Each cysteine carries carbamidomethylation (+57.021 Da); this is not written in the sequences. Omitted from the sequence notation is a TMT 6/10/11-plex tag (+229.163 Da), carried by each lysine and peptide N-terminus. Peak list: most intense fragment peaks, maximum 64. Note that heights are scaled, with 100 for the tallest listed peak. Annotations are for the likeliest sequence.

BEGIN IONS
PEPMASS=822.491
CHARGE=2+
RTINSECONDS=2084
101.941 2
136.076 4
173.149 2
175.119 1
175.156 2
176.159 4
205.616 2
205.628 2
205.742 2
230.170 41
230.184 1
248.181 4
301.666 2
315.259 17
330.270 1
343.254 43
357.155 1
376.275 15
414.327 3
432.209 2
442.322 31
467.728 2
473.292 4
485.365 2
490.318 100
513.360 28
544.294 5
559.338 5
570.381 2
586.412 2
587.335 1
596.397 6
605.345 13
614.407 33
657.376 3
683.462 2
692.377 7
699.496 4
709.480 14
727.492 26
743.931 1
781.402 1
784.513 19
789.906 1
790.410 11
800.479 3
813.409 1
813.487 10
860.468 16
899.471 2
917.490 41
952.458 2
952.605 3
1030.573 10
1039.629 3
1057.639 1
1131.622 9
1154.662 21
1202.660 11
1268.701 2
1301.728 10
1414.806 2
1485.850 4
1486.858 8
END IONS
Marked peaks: 230.170 = intact tag | 315.259 = a1 | 343.254 = b1 | 376.275 = y1 | 414.327 = a2 | 442.322 = b2 | 473.292 = y2-NH3 | 485.365 = a3 | 490.318 = y2 | 513.360 = b3 | 586.412 = a4 | 587.335 = y3-H2O | 596.397 = b4-H2O | 605.345 = y3 | 614.407 = b4 | 692.377 = y4 | 699.496 = a5 | 709.480 = b5-H2O | 727.492 = b5 | 784.513 = b6 | 813.487 = prec-H2O(2+) | 860.468 = y6 | 899.471 = y7-H2O | 917.490 = y7 | 952.605 = b8 | 1030.573 = y8 | 1039.629 = b9 | 1131.622 = y9 | 1154.662 = b10 | 1202.660 = y10 | 1268.701 = b11 | 1301.728 = y11
Likeliest peptide: IVATIGPASN[Deamidated]NK
Confidence: firm
Chemical formula: C67[13C]8H128N16[15N]2O22
Matched intensity: 86%
Bond coverage: 10 of 11
Protein match: Pyruvate kinase (pyk, A0A6P1ZEY1)
Protein positions: 5-16
Order not shown by the fragments: P7-A8

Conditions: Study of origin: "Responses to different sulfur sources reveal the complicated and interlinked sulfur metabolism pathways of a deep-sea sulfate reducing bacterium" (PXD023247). The sample was taken from Oceanidesulfovibrio marinus. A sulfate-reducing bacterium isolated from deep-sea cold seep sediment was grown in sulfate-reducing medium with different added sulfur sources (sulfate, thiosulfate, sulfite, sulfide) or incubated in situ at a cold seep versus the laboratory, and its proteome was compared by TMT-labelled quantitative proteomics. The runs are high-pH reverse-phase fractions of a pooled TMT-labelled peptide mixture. Sample details: run type: fraction series; strain: CS1; material: cells. Peptides were generated by digestion with trypsin. Acquisition details: instrument Q Exactive Plus, fragmentation HCD.